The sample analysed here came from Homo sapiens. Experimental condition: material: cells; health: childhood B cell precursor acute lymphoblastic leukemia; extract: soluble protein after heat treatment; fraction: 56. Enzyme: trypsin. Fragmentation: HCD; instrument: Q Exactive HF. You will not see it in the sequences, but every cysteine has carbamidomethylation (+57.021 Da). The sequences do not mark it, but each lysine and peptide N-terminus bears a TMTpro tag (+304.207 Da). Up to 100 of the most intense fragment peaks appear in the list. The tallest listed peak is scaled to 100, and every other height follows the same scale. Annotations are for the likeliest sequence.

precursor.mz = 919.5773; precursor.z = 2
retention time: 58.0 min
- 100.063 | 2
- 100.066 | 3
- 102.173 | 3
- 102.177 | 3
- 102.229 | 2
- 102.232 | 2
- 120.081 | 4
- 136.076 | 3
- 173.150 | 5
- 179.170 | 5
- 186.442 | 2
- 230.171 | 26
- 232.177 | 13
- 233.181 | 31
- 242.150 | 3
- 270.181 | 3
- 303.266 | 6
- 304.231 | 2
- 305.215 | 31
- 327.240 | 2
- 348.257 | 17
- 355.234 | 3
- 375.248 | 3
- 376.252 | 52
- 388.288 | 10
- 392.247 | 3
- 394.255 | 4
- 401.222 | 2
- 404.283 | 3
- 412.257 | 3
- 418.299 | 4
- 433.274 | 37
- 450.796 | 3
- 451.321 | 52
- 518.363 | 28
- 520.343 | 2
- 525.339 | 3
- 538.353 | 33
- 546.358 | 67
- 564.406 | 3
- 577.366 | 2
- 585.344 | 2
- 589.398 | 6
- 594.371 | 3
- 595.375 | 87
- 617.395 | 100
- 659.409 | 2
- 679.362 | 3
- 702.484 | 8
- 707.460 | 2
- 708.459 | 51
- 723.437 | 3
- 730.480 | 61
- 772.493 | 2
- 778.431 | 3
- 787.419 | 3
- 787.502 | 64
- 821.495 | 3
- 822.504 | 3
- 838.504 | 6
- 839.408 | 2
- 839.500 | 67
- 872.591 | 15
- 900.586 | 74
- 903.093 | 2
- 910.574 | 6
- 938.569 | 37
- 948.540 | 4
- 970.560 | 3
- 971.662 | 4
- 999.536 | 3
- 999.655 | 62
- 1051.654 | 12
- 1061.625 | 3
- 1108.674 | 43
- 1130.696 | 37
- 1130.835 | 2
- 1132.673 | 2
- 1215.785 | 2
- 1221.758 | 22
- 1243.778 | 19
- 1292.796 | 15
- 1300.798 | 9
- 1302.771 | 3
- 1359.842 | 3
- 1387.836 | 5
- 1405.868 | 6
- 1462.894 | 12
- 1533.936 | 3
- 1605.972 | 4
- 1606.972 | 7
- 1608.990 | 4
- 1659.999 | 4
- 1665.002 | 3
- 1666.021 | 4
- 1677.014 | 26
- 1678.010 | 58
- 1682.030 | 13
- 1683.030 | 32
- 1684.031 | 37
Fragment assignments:
ion	m/z
y(1)+ +K	451.321
y(2)+ +S	538.353
y(3)+ +G	595.375
y(4)+ +L	708.459
y(5)+ +M	839.500
y(6)+ +V	938.569
y(7)+ +L	1051.654
y(8)+ +G	1108.674
y(9)+ +L	1221.758
y(10)+ +A	1292.796
y(11)+ +L	1405.868
y(12)+ +G	1462.894
b(1)+ +A	376.252
b(2)+ +G	433.274
b(3)+ +L	546.358
b(4)+ +A	617.395
b(5)+ +L	730.480
b(6)+ +G	787.502
b(7)+ +L	900.586
b(8)+ +V	999.655
b(9)+ +M	1130.696
b(10)+ +L	1243.778
b(11)+ +G	1300.798
b(12)+ +S	1387.836
y(2)-H2O+	520.343
y(3)-H2O+	577.366
y(5)-H2O+	821.495
y(12)-NH3++	723.437
a(1)+	348.257
a(3)+	518.363
a(4)+	589.398
a(5)+	702.484
a(7)+	872.591
a(8)+	971.662
a(10)+	1215.785
a(12)+	1359.842
precursor-H2O++	910.574
GLA internal	242.150
GLV internal	270.181
GLAL internal	355.234
GLVM internal	401.222
cleaved tag	305.215
Proposed peptide: AGLALGLVMLGSK
Confidence: near certain
Could also be: none found
PTMs: only the fixed ones | Formula: C71[13C]14H150N16[15N]4O21S | Explained intensity: 74% | Bonds covered: 12 of 12 | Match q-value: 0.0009 | Protein: 26S proteasome non-ATPase regulatory subunit 1 (PSMD1, Q99460) | Protein positions: 512-524 | Observed mass: 1837.140 Da | Specificity: one end was not made by the enzyme